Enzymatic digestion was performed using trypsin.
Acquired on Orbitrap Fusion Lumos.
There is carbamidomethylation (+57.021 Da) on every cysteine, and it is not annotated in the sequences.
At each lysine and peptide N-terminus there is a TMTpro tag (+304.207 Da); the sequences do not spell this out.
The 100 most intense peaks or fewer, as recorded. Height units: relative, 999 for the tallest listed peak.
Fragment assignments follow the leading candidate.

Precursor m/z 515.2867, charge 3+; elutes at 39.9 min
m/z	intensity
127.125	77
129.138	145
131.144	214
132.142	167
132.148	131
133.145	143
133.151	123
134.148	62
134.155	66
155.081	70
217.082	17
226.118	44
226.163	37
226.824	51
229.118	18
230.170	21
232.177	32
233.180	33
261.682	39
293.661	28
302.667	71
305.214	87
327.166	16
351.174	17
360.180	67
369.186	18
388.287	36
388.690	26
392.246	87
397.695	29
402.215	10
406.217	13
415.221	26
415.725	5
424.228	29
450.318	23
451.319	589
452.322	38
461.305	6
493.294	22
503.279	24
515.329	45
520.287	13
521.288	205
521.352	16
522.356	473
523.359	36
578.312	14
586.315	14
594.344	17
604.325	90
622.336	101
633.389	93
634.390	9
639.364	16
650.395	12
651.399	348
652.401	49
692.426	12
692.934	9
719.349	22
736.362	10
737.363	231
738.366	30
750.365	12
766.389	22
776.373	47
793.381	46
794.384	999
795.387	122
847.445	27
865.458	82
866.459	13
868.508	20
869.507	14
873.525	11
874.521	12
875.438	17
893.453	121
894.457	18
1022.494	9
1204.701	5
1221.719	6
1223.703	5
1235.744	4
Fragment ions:
reporter ion	127.125
reporter ion	129.138
reporter ion	131.144
reporter ion	132.142
reporter ion	132.148
reporter ion	133.145
reporter ion	133.151
reporter ion	134.148
reporter ion	134.155
int(TD)	217.082
y1 2+	226.163
int(VE)	229.118
y2 2+	261.682
cleaved tag	305.214
b1	392.246
y1	451.319
y1 iso1	452.322
a2	493.294
b2-H2O	503.279
b2	521.288
y2	522.356
y2 iso1	523.359
a3	594.344
b3-H2O	604.325
b3	622.336
y3-H2O	633.389
y3-H2O iso1	634.390
y3	651.399
y3 iso1	652.401
b4-H2O	719.349
b4	737.363
b4 iso1	738.366
a5	766.389
b5-H2O	776.373
b5	794.384
b5 iso1	795.387
a6	865.458
a6 iso1	866.459
b6-H2O	875.438
b6	893.453
b6 iso1	894.457
b7	1022.494
Sequences that fit:
- SETDGVEAK - 0.99
Mods: only the fixed ones
Monoisotopic mass: 1542.8386 Da
Matched intensity: 84%
Neutral mass: 1542.838 Da